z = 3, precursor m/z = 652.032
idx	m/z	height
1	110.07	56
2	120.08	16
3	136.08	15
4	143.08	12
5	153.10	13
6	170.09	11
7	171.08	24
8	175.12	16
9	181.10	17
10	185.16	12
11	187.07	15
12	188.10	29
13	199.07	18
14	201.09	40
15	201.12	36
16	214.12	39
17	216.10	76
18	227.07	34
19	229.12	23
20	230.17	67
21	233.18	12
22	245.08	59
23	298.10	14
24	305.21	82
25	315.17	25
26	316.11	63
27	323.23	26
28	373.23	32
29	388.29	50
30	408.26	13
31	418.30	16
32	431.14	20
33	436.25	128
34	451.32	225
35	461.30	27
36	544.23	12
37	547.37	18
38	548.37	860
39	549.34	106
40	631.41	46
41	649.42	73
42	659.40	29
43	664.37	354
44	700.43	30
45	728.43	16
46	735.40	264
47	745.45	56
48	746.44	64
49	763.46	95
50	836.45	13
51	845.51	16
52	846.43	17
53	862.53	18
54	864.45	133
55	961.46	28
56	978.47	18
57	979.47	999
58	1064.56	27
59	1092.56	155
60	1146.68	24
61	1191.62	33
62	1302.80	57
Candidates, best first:
#1 [TMTpro]-MLDAEDIVNTPK[TMTpro], 99%
Modifications: a TMTpro tag on the N-terminus and a TMTpro tag on K12 | Formula: C73[13C]14H146N16[15N]4O27S | Monoisotopic mass: 1953.0738 Da | Matched intensity: 88% | Bond coverage: 11 of 11
Peak annotations: 187.07 (int(DA)), 188.10 (int(NT-28)), 201.09 (int(AE)), 201.12 (int(LD-28)), 214.12 (int(VN)), 216.10 (int(NT)), 227.07 (int(ED-18)), 229.12 (int(LD)), 245.08 (int(ED)), 298.10 (int(DAE-18)), 305.21 (cleaved tag), 315.17 (int(VNT)), 316.11 (int(DAE)), 373.23 (y4-18^2), 408.26 (a1), 431.14 (int(DAED)), 436.25 (b1), 451.32 (y1), 548.37 (y2), 549.34 (b2), 631.41 (y3-18), 649.42 (y3), 664.37 (b3), 735.40 (b4), 745.45 (y4-18), 746.44 (y4-17), 763.46 (y4), 836.45 (a5), 845.51 (y5-17), 846.43 (b5-18), 862.53 (y5), 864.45 (b5), 961.46 (b6-18), 979.47 (b6), 1064.56 (a7), 1092.56 (b7), 1191.62 (b8)

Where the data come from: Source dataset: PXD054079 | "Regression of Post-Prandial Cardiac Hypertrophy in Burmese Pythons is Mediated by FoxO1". The biological source of the sample is Python bivittatus. Peptides were generated by digestion with trypsin. Spectra from Q Exactive HF-X. Peaks come from MaxQuant's processed lists, in which most multiply charged fragments are given as 1+.